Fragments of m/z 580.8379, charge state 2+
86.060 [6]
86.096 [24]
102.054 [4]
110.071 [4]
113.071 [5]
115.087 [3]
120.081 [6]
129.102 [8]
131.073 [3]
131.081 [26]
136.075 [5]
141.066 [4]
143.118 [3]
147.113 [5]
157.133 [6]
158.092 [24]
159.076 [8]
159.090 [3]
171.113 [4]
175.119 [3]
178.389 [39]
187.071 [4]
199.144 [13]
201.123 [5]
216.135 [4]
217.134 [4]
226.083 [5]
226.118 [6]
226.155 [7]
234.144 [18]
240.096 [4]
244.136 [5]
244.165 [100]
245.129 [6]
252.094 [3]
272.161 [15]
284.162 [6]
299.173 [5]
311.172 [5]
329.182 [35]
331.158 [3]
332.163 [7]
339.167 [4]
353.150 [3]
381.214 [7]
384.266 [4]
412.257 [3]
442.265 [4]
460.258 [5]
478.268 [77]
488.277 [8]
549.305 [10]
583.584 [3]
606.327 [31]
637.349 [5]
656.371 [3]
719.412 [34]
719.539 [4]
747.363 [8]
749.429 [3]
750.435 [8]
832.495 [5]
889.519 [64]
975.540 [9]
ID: (cam)-TIGIIGAPFSK 80%; or none of these 20%
Interpreted peaks: 147.113 y1, 234.144 y2, 381.214 y3, 478.268 y4, 549.305 y5, 606.327 y6, 719.412 y7, 832.495 y8, 889.519 y9, 159.076 b1, 272.161 b2, 329.182 b3, 442.265 b4, 129.102 y1-H2O, 216.135 y2-H2O, 460.258 y4-H2O, 311.172 b3-H2O, 131.081 a1, 244.165 a2, 143.118 int(IG-CO), 171.113 int(IG), 217.134 int(PF-CO), 226.118 int(GAP), 245.129 int(PF), 332.163 int(PFS), 86.096 L/I immonium, 120.081 F immonium

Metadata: The specimen is from Homo sapiens. Experimental condition: material: facial skin (microdermabrasion sample). Proteolysis: trypsin. Spectra were recorded on Orbitrap Fusion Lumos using HCD fragmentation.